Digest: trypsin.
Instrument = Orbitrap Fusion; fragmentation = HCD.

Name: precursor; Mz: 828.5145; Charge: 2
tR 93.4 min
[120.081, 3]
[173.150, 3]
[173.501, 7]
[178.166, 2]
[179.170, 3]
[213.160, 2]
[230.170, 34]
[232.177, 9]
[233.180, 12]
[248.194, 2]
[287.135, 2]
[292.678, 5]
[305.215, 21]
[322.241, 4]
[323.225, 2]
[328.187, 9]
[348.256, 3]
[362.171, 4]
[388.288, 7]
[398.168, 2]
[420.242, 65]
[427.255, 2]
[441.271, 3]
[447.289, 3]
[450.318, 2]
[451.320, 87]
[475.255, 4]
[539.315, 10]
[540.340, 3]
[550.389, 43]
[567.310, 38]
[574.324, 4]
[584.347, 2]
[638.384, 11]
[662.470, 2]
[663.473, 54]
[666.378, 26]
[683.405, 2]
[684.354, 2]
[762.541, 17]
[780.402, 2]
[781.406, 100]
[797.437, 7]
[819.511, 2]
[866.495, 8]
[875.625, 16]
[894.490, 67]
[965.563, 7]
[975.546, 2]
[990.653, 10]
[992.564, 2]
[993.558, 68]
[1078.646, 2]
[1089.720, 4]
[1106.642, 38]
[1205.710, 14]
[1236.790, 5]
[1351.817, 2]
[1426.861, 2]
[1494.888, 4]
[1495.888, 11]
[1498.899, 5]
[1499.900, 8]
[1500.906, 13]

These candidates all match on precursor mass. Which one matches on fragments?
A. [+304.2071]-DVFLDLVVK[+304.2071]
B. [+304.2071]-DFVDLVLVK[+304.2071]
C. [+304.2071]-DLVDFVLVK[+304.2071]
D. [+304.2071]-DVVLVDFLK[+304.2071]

B, sequence [+304.2071]-DFVDLVLVK[+304.2071].

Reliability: 0.99
Fragment matches: 451.320 is y1, 550.389 is y2, 663.473 is y3, 762.541 is y4, 875.625 is y5, 990.653 is y6, 1089.720 is y7, 1236.790 is y8, 420.242 is b1, 567.310 is b2, 666.378 is b3, 781.406 is b4, 894.490 is b5, 993.558 is b6, 1106.642 is b7, 1205.710 is b8, 975.546 is b6-H2O, 539.315 is a2, 638.384 is a3, 866.495 is a5, 965.563 is a6, 1078.646 is a7, 819.511 is precursor-H2O++, 213.160 is int(LV), 328.187 is int(VDL), 362.171 is int(FVD), 427.255 is int(VDLV), 441.271 is int(DLVL), 475.255 is int(FVDL), 120.081 is immonium F, 305.215 is intact tag